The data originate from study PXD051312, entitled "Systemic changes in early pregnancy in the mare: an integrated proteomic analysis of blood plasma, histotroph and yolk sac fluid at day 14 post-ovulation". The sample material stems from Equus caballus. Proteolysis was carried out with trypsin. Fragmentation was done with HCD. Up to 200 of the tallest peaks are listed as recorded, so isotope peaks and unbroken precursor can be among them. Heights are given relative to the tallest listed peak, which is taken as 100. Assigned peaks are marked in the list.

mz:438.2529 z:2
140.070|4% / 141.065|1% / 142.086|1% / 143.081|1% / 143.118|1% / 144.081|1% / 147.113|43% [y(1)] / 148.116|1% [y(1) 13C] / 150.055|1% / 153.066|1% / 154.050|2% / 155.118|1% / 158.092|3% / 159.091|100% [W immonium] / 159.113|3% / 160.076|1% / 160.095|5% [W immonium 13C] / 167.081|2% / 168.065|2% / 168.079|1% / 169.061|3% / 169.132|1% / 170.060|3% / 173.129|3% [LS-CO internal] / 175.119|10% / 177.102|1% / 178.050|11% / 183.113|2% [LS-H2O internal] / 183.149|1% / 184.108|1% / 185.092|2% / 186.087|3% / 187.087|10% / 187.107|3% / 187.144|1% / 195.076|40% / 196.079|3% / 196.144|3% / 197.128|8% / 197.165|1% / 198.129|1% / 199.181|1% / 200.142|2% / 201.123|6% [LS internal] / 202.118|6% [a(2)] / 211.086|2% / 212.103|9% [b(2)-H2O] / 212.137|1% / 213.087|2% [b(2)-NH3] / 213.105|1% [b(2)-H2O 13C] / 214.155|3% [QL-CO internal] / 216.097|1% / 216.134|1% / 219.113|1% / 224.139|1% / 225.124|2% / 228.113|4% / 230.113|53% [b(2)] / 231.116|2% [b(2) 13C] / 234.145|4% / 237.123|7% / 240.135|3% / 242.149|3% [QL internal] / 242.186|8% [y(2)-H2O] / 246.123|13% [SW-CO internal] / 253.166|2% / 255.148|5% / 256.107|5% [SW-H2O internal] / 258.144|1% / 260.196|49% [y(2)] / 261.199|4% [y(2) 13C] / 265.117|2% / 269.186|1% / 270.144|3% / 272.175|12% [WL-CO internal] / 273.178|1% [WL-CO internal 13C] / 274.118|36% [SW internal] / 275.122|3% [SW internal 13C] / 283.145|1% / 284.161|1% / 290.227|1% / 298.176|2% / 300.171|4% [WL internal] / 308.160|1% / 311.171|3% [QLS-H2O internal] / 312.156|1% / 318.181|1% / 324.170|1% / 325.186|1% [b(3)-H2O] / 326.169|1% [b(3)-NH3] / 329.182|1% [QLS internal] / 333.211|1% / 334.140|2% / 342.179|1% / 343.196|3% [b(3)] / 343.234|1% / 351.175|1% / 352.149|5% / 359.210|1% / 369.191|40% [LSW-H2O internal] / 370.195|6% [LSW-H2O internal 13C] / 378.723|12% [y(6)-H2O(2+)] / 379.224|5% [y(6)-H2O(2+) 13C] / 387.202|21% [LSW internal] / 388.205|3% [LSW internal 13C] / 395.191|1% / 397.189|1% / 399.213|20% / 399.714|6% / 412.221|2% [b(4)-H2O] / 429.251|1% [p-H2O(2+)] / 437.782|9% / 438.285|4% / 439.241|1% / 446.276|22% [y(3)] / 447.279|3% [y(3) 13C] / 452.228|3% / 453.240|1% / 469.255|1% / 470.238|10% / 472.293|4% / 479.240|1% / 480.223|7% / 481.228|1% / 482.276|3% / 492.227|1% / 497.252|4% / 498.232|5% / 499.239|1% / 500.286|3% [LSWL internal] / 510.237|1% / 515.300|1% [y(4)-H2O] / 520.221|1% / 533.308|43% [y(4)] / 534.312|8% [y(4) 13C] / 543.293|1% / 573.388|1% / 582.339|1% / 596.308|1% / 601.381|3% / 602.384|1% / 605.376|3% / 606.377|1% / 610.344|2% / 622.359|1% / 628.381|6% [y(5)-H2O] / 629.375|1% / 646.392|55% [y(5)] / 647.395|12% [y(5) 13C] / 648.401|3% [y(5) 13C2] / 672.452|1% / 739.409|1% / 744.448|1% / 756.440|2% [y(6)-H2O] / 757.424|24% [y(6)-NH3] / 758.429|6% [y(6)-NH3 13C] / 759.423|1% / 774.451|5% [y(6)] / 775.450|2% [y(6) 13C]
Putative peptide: TQLSWLK - 99%
Formula: C41H66N10O11
Calculated monoisotopic mass: 874.4913 Da
Cleavages seen: 6 of 6
Protein match: Tartrate-resistant acid phosphatase type 5 (ACP5, F6WFF6)
Location: 183-189
Order not shown by the fragments: none